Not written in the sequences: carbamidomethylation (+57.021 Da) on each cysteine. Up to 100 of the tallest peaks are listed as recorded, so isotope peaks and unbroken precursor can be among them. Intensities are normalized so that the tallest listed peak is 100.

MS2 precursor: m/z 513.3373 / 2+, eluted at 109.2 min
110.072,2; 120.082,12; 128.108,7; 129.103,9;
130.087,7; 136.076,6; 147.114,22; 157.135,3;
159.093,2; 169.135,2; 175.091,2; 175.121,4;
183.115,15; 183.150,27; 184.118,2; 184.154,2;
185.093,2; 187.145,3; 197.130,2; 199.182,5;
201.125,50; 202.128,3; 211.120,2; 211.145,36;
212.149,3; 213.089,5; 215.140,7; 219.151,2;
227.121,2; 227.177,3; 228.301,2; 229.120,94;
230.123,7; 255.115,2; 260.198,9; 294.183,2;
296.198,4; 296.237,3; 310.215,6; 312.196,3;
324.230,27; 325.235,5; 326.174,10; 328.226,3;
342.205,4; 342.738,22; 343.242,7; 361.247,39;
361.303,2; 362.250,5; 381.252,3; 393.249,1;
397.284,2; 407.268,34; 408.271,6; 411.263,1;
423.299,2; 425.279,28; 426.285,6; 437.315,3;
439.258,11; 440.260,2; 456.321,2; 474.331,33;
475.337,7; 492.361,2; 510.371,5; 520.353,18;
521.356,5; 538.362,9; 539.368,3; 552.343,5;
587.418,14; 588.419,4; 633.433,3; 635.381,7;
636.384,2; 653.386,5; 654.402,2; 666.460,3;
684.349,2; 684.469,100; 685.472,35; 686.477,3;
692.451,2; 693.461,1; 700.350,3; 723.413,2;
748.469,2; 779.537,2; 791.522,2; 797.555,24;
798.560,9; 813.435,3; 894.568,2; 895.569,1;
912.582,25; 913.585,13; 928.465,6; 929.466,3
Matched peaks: [(147.114, "y(1) +K"), (260.198, "y(2) +I"), (361.247, "y(3) +T"), (474.331, "y(4) +I"), (587.418, "y(5) +I"), (684.469, "y(6) +P"), (342.738, "y(6)^2"), (797.555, "y(7) +L"), (912.582, "y(8) +D"), (229.120, "b(2) +ID"), (342.205, "b(3) +L"), (439.258, "b(4) +P"), (552.343, "b(5) +I"), (129.103, "y(1)-H2O"), (130.087, "y(1)-NH3"), (456.321, "y(4)-H2O"), (666.460, "y(6)-H2O"), (779.537, "y(7)-H2O"), (894.568, "y(8)-H2O"), (748.469, "b(7)-H2O"), (201.125, "a(2)"), (411.263, "a(4)"), (183.150, "int LP-CO"), (187.145, "int IT-CO"), (197.130, "int IT-H2O"), (199.182, "int II-CO"), (211.145, "int LP"), (215.140, "int IT"), (227.177, "int II"), (310.215, "int IIT-H2O"), (324.230, "int LPI"), (326.174, "int DLP"), (328.226, "int IIT"), (425.279, "int PIIT"), (437.315, "int LPII"), (538.362, "int PIITI"), (184.154, "int LP-CO+i"), (202.128, "a(2)+i"), (212.149, "int LP+i"), (230.123, "b(2)+i"), (325.235, "int LPI+i"), (343.242, "y(6)^2+i"), (362.250, "y(3)+i"), (426.285, "int PIIT+i"), (440.260, "b(4)+i"), (475.337, "y(4)+i"), (539.368, "int PIITI+i"), (588.419, "y(5)+i"), (685.472, "y(6)+i"), (686.477, "y(6)+2i"), (798.560, "y(7)+i"), (895.569, "y(8)-H2O+i"), (913.585, "y(8)+i")]
Hits:
#1 IDLPIITIK, 99%
Mods: none
Matched intensity: 79%
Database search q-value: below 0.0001
Order taken from the database: none

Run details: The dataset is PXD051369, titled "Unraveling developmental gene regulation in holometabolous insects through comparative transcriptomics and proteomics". Sampled organism(s): Bombyx mori. Proteolysis was carried out with trypsin. Fragmentation was carried out by HCD, with Orbitrap Exploris 480 as the instrument.